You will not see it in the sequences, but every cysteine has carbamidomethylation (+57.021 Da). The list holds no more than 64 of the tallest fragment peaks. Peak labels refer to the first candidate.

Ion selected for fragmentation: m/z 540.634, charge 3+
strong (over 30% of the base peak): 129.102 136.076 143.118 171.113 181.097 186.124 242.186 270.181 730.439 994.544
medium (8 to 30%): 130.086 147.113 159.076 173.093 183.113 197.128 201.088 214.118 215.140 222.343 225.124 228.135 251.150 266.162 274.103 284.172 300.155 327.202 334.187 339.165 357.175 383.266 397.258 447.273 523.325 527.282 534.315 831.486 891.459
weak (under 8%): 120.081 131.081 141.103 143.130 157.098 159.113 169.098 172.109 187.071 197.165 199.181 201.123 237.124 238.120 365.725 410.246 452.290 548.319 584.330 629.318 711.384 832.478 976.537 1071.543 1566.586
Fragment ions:
y1 +K: 147.113
y2 +H: 284.172
y3 +I: 397.258
y4 +H: 534.315
y6 +PV: 730.439
y6++: 365.725
y7 +T: 831.486
y8 +Y: 994.544
b2 +VA: 171.113
b3 +E: 300.155
b5 +LN: 527.282
y1-H2O: 129.102
y1-NH3: 130.086
y2-H2O: 266.162
y8-H2O: 976.537
a2: 143.118
internal LNV: 327.202
internal PVH: 334.187
internal ELN-H2O: 339.165
internal ELN: 357.175
internal PVHI: 447.273
internal PVHIH: 584.330
imm. Y: 136.076
Match: VAELNVYTPVHIHK (0.99)
Mods: none
Chemical formula: C75H118N20O20
Theoretical neutral mass: 1618.8831 Da
Intensity explained: 55%
Backbone bonds with an ion: 10 of 13
Order not shown by the fragments: V1-A2, L4-N5, P9-V10

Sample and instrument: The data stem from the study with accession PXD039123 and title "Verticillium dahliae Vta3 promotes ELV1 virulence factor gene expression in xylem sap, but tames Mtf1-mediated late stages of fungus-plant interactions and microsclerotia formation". Organism(s): Verticillium dahliae JR2. Experimental condition: strain: JR2; material: mycelium; medium: potato dextrose medium; time: 5 days growth; extract: GFP-Trap pull-down eluate. The sample was digested using trypsin. Acquisition was done on Q Exactive HF. Charge deconvolution was applied to those fragments whose charge was readable.